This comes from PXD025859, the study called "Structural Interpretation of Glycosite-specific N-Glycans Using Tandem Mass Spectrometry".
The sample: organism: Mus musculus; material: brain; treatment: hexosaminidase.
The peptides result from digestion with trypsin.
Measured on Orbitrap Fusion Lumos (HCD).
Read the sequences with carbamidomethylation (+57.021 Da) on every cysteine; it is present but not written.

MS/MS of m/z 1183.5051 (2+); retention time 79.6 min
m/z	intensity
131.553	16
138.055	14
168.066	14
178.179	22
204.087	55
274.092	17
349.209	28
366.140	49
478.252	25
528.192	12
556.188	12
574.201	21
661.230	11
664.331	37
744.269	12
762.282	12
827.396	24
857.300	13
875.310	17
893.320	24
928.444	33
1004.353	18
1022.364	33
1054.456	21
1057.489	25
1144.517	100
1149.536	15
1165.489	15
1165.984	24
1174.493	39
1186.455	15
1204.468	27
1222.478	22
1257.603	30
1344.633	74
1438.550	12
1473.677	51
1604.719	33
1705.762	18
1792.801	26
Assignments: y_3 (349.21), y_4 (478.25), y_5 (664.33), y_6 (827.40), y_7 (928.44), y_8 (1057.49), y_9 (1144.52), y_10 (1257.60), y_11 (1344.63), y_12 (1473.68), y_13 (1604.72), y_14 (1705.76), y_15 (1792.80), y_18++ (1054.46), b_5 (574.20), b_6 (661.23), b_7 (762.28), b_8 (893.32), b_9 (1022.36), b_11 (1222.48), b_13 (1438.55), b_5-H2O (556.19), b_7-H2O (744.27), b_8-H2O (875.31), b_9-H2O (1004.35), b_11-H2O (1204.47), precursor-H2O++ (1174.49)
Assignment: EEEGESTMESLSETYWETTK [99%]
Molecular formula: C99H148N22O43S; Explained intensity: 74%; Bonds covered: 14 of 19; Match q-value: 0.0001; From protein: Tripeptidyl-peptidase 2 (Tpp2, Q64514); Protein positions: 1166-1185; Organism: Mus musculus; Order taken from the database: E3-E5, T18-K20